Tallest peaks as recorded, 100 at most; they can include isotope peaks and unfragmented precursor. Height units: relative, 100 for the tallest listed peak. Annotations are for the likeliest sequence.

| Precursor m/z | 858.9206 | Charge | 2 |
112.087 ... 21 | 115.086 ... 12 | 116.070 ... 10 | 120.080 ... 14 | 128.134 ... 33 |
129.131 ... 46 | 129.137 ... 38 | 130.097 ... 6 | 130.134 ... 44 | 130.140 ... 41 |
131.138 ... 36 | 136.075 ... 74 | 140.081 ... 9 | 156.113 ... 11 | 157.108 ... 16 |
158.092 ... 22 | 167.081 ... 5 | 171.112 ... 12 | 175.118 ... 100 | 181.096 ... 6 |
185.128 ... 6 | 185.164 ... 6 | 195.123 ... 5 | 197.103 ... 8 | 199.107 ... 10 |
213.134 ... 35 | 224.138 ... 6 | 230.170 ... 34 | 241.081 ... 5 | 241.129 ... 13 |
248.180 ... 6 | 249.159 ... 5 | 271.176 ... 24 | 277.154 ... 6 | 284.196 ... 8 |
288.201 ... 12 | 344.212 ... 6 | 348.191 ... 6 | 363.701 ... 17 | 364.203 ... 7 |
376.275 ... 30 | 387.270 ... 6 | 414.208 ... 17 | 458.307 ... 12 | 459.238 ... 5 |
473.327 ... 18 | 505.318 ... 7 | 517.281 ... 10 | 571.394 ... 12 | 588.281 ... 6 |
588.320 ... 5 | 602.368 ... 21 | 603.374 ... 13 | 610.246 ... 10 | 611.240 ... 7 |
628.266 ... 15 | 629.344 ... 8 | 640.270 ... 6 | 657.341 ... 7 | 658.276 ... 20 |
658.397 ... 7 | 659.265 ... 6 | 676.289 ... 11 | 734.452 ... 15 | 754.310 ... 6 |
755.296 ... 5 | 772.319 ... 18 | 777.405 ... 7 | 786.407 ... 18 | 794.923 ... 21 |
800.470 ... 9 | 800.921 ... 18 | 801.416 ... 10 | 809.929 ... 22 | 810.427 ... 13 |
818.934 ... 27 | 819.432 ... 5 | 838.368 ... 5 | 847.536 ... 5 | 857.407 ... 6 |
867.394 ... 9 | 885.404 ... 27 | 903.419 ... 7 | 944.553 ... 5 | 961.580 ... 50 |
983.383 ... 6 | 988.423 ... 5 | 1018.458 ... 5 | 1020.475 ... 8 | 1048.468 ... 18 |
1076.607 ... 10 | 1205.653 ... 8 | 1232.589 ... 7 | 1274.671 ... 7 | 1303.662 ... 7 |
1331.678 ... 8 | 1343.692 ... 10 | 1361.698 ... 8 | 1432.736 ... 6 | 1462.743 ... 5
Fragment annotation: 175.12: y1, 983.38: y6, 734.45: b2, 847.54: b3, 157.11: y1-H2O, 158.09: y1-NH3, 772.32: y5-H3PO4, 885.40: y6-H3PO4, 809.93: p-H3PO4²⁺, 112.09: immonium R-NH3, 136.08: immonium Y, 230.17: intact tag, 128.13: tag reporter, 129.13: tag reporter, 129.14: tag reporter, 130.13: tag reporter, 130.14: tag reporter, 131.14: tag reporter, 810.43: p-H3PO4²⁺ iso1
Proposed peptide: [TMT6plex]-K[TMT6plex]M[Oxidation]LT[Phospho]Y[Phospho]DRR
Confidence in the match: 85%
Other contenders: other - 15%
Calculated monoisotopic mass: 1715.8237 Da; Precursor error: +1.7 ppm; Matched intensity: 42%; Protein's organism: Homo sapiens; Measured neutral mass: 1715.827 Da; Order taken from the database: K1-M2, T4-R7

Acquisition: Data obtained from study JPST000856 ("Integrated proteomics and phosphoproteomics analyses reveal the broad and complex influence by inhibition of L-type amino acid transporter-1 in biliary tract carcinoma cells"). Sample source (organism): Homo sapiens. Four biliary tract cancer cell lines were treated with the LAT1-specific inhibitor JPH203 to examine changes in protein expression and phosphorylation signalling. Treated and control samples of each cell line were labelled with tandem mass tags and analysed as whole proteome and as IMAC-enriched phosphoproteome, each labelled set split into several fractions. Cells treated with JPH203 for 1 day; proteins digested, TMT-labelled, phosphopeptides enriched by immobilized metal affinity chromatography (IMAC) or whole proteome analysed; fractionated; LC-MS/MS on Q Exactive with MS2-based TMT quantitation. Proteins were proteolysed with trypsin. Instrument | Q Exactive.